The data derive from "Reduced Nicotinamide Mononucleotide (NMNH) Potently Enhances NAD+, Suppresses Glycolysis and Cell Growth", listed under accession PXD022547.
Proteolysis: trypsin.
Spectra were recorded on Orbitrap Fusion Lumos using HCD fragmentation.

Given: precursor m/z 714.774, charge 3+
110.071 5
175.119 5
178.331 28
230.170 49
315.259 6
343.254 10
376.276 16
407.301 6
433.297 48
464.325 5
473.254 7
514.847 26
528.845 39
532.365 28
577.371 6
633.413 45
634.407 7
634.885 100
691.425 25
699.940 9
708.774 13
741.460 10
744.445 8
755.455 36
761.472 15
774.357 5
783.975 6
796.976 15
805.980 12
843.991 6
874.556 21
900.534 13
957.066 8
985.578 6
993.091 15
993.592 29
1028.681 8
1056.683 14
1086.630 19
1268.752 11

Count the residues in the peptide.
A total of 14 residues.

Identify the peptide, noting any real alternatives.
[+229.1629]-LLK[+229.1629]GGEPDLQTVGK[+229.1629] 0.99

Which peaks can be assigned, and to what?
230.17: tag ion; 315.26: a1; 343.25: b1; 376.28: y1; 407.30: b3^2; 433.30: y2; 464.33: b5^2; 528.85: b6^2; 532.37: y3; 577.37: b7^2; 633.41: y4; 634.89: b8^2; 691.43: b9^2; 708.77: prec-H2O^3; 744.45: y5-NH3; 755.46: b10^2; 761.47: y5; 796.98: b11-H2O^2; 805.98: b11^2; 843.99: y12^2; 874.56: y6; 900.53: y13^2; 1028.68: a6; 1056.68: b6; 1086.63: y8; 1268.75: b8

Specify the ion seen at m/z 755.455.
The m/z 755.455 peak is b10^2, meaning the first 10 residues (LLKGGEPDLQ), charge 2+.

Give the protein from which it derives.
Nucleolar GTP-binding protein 2 (GNL2, Q13823), residues 432 to 445.

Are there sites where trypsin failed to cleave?
1 skipped, after K3.